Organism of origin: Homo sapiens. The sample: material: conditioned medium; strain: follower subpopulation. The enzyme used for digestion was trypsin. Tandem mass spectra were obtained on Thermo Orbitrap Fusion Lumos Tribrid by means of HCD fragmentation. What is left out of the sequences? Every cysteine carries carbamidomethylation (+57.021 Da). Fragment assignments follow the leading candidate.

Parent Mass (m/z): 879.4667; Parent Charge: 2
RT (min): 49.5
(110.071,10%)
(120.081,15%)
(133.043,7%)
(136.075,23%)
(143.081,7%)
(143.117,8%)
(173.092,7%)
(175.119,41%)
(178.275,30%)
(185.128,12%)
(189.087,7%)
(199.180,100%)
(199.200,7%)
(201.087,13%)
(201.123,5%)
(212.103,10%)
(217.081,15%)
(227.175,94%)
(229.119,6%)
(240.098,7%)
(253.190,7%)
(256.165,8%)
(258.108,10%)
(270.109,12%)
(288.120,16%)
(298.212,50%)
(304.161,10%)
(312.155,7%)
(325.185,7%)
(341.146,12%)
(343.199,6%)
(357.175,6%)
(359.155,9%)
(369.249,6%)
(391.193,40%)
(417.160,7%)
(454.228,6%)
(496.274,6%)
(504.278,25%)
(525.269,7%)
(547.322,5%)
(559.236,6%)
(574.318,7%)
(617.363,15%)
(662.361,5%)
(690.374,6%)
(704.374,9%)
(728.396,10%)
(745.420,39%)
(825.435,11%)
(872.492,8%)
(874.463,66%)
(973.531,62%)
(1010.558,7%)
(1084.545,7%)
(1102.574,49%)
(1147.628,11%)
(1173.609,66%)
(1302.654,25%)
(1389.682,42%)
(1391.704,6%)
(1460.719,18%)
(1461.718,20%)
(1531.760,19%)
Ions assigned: y1 at 175.119 | y2 at 304.161 | y3 at 391.193 | y4 at 504.278 | y5 at 617.363 | y6 at 745.420 | y7 at 874.463 | y8 at 973.531 | y9 at 1102.574 | y10 at 1173.609 | y11 at 1302.654 | y12 at 1389.682 | y13 at 1460.719 | y14 at 1531.760 | b2 at 227.175 | b3 at 298.212 | b4 at 369.249 | y6-NH3 at 728.396 | a2 at 199.180 | internal-AA at 143.081 | internal-EA-CO at 173.092 | internal-LA at 185.128 | internal-SE-CO at 189.087 | internal-EA at 201.087 | internal-LS at 201.123 | internal-SE at 217.081 | internal-EV at 229.119 | internal-EQ-H2O at 240.098 | internal-LAA at 256.165 | internal-EQ at 258.108 | internal-ASE-H2O at 270.109 | internal-ASE at 288.120 | internal-LAAS at 343.199 | internal-VEQ at 357.175 | internal-AASE at 359.155 | internal-SEAE at 417.160 | y13 M+1 at 1461.718
Suggested sequence: LLAASEAEVEQLLSER [very strong, 99%]
Mods: none
Chemical formula: C75H128N20O28
Monoisotopic mass: 1756.9207 Da
Observed mass: 1756.919 Da
Cleavage: one end was not made by the enzyme